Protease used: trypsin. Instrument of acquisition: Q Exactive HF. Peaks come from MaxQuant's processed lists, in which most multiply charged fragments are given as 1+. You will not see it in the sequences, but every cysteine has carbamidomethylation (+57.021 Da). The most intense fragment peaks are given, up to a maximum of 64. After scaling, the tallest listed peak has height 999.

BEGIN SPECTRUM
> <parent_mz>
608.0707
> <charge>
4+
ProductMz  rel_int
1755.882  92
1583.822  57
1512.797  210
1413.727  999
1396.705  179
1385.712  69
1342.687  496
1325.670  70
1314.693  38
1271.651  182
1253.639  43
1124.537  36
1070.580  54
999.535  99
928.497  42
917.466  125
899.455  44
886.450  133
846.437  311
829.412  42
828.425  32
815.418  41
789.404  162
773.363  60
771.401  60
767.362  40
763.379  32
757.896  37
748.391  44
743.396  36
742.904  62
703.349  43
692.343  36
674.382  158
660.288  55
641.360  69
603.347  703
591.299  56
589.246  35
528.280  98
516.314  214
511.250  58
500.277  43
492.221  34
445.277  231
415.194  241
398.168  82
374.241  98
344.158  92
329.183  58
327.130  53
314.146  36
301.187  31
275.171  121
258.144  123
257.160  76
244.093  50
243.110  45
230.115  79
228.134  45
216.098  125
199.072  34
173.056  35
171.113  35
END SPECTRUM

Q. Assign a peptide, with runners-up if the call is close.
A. TNQAILIGHHGEAAVAGN[Deamidated]ASAAVQK [high]

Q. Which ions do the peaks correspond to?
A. 1413.727 b_14, 603.347 y_6, 1342.687 b_13, 846.437 y_9, 415.194 b_4, 445.277 y_4, 516.314 y_5, 1512.797 b_15, 1271.651 b_12, 1396.705 b_14-NH3, 789.404 y_8, 674.382 y_7, 886.450 y_19-NH3++, 917.466 y_10, 216.098 b_2, 258.144 y_2-NH3, 275.171 y_2, 999.535 y_21-NH3++, 528.280 b_5, 374.241 y_3, 344.158 b_3, 1755.882 b_18, 398.168 b_4-NH3, 230.115 internal ASA, 257.160 y_2-H2O, 1325.670 b_13-NH3, 641.360 b_6, 771.401 y_8-H2O, 511.250 b_5-NH3, 329.183 y_7-NH3++, 1583.822 b_16, 327.130 b_3-NH3, 244.093 internal AGN[Deamidated], 243.110 internal NQ, 228.134 internal VQ, 748.391 b_15-NH3++, 899.455 y_10-H2O, 1253.639 b_12-H2O, 829.412 y_9-NH3, 1314.693 a_13, 314.146 internal NQA, 171.113 internal IG, 173.056 internal GN[Deamidated], 199.072 b_2-NH3, 828.425 y_9-H2O

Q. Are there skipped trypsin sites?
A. Count: 0.

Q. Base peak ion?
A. mz=1413.727; ion=b_14; description=the first 14 residues (TNQAILIGHHGEAA), charge 1+

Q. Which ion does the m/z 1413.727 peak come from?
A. The peak at m/z 1413.727 is assigned to b_14, which represents the first 14 residues (TNQAILIGHHGEAA), charge 1+.

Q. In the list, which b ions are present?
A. b2, b3, b4, b5, b6, b12, b13, b14, b15, b16 and b18.